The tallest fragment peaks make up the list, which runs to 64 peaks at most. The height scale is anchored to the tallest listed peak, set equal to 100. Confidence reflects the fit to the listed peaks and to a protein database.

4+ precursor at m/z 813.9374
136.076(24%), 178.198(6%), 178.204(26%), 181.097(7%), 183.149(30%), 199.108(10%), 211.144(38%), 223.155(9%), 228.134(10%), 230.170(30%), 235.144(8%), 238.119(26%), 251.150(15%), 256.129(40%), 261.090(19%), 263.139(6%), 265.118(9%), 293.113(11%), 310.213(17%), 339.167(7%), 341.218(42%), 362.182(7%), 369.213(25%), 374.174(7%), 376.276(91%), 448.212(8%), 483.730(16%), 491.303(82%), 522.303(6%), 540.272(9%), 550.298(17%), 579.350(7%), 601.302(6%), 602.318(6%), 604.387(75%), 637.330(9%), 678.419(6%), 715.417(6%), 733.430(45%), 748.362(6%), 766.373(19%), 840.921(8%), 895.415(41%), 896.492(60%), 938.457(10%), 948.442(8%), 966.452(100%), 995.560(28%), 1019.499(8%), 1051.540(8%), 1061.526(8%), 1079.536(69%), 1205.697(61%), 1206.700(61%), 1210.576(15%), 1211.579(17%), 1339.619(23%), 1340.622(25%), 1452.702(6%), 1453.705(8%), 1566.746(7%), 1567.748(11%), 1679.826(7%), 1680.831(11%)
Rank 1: HLEGLSEEAIMELNLPTGIPIVYELDK[TMT6plex], probability 0.99
PTMs: a TMT 6/10/11-plex tag on K27
Mass error: +0.1 ppm
Explained intensity: 95%
Bonds covered: 19 of 26
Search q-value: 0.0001
Measured neutral mass: 3251.720 Da
Order not shown by the fragments: H1-L2, E3-L5, P16-I19, P20-I21
Marked peaks: 376.276 -> y(1), 491.303 -> y(2), 604.387 -> y(3), 733.430 -> y(4), 896.492 -> y(5), 995.560 -> y(6), 1205.697 -> y(8), 251.150 -> b(2), 550.298 -> b(5), 637.330 -> b(6), 766.373 -> b(7), 895.415 -> b(8), 448.212 -> b(8) 2+, 966.452 -> b(9), 483.730 -> b(9) 2+, 1079.536 -> b(10), 540.272 -> b(10) 2+, 1210.576 -> b(11), 1339.619 -> b(12), 1452.702 -> b(13), 1566.746 -> b(14), 1679.826 -> b(15), 715.417 -> y(4)-H2O, 362.182 -> b(3)-H2O, 748.362 -> b(7)-H2O, 948.442 -> b(9)-H2O, 1061.526 -> b(10)-H2O, 223.155 -> a(2), 522.303 -> a(5), 938.457 -> a(9), 1051.540 -> a(10), 181.097 -> int. PT-H2O, 183.149 -> int. LP-CO, 199.108 -> int. PT, 211.144 -> int. LP, 228.134 -> int. LN, 235.144 -> int. VY-CO, 238.119 -> int. PTG-H2O, 256.129 -> int. PTG, 261.090 -> int. ME, 263.139 -> int. VY, 265.118 -> int. YE-CO, 293.113 -> int. YE, 310.213 -> int. PIV, 341.218 -> int. LNL, 369.213 -> int. LPTG, 374.174 -> int. IME, 579.350 -> int. PTGIPI, 602.318 -> int. PIVYE, 136.076 -> imm. Y, 230.170 -> tag ion, 1206.700 -> y(8) isotope, 1211.579 -> b(11) isotope, 1340.622 -> b(12) isotope, 1453.705 -> b(13) isotope, 1567.748 -> b(14) isotope, 1680.831 -> b(15) isotope

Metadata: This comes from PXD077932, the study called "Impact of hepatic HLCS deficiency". Sample source (organism): Mus musculus. Sample details: run type: fraction series; material: liver; genotype: Hlcs floxed; time: 24 h fasted; tmt mix: eGFP-injected control and iCre-injected Hlcs liver knockout; fraction: 1. The digesting enzyme was trypsin. Fragmentation by HCD; spectra measured on Orbitrap Fusion Lumos.